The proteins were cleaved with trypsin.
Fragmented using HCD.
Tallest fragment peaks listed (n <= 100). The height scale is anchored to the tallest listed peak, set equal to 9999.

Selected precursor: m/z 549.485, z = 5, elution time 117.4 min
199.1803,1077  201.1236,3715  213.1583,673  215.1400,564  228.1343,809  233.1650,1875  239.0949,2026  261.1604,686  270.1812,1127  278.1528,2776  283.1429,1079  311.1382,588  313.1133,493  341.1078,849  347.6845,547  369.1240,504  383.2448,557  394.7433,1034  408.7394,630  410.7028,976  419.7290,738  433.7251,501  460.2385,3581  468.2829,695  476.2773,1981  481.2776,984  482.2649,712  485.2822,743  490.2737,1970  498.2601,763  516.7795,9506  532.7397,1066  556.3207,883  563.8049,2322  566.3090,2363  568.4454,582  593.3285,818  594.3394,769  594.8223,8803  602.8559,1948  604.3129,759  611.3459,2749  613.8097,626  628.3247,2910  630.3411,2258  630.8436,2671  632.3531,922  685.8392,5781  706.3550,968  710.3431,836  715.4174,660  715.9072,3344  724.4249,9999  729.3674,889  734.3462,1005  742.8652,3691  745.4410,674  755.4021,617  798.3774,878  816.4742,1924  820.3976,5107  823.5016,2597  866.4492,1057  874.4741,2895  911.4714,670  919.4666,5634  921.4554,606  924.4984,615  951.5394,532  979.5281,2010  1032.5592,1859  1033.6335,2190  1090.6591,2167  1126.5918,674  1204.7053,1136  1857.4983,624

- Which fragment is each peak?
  {"278.1528": "y2 +MK", "706.3550": "y6", "820.3976": "y7 +N", "410.7028": "y7^2+", "919.4666": "y8 +V", "460.2385": "y8^2+", "1032.5592": "y9 +I", "516.7795": "y9^2+", "566.3090": "y10^2+ +V", "594.8223": "y11^2+ +G", "630.3411": "y12^2+ +A", "556.3207": "b5", "816.4742": "b7 +FL", "408.7394": "b7^2+", "979.5281": "b8 +Y", "490.2737": "b8^2+", "1126.5918": "b9 +F", "563.8049": "b9^2+", "628.3247": "b10^2+ +E", "685.8392": "b11^2+ +D", "742.8652": "b12^2+ +N", "734.3462": "b12-NH3^2+", "798.3774": "b14-NH3^2+", "951.5394": "a8", "213.1583": "internal-VI", "228.1343": "internal-AGV", "233.1650": "internal-FL-CO", "261.1604": "internal-FL", "270.1812": "internal-GVI", "283.1429": "internal-YF-CO", "311.1382": "internal-YF", "630.8436": "y12^2+ isotope"}

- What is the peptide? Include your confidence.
  * RKDGVFLYFEDNAGVIVNNKGEMK: 99%

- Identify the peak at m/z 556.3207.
  m/z 556.3207 is labelled b5, which refers to the first 5 residues (RKDGV), charge 1+.

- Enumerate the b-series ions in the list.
  b5, b7, b8, b9, b10, b11 and b12.

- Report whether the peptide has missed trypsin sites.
  3; cleavage was missed after R1, K2 and K20.

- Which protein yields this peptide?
  Large ribosomal subunit protein uL14 (RPL23, P62829), residues 90 to 113.